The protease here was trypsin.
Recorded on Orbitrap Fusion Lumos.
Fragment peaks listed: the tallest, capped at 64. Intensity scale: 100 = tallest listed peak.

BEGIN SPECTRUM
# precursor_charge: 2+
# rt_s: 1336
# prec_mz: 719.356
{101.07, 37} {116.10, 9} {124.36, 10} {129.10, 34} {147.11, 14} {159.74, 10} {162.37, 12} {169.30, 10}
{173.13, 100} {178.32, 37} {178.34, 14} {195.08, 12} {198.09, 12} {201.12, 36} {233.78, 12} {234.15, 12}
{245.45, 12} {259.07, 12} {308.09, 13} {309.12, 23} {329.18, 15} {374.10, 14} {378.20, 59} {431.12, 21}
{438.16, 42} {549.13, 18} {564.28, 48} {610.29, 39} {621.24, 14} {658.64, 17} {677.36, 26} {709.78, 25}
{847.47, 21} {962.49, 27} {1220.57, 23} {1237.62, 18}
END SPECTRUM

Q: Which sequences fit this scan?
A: SIQM[+15.9949]DGLLWGSSK - 99%

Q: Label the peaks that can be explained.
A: 101.07 [Q immonium], 129.10 [y1-H2O], 147.11 [y1], 173.13 [a2], 201.12 [b2], 234.15 [y2], 329.18 [b3], 378.20 [y4], 564.28 [y5], 610.29 [y11-H2O 2+], 677.36 [y6], 847.47 [y8], 962.49 [y9], 1220.57 [y11-NH3]

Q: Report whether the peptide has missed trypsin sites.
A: Missed sites: 0.

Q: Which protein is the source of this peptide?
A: Elongation factor 1-beta (eef1b, P30151), residues 166 to 178; number of other genes with the same peptide: 2.

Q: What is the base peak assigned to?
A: For m/z 173.13, the assignment is a2: the first 2 residues (SI), charge 1+, minus CO.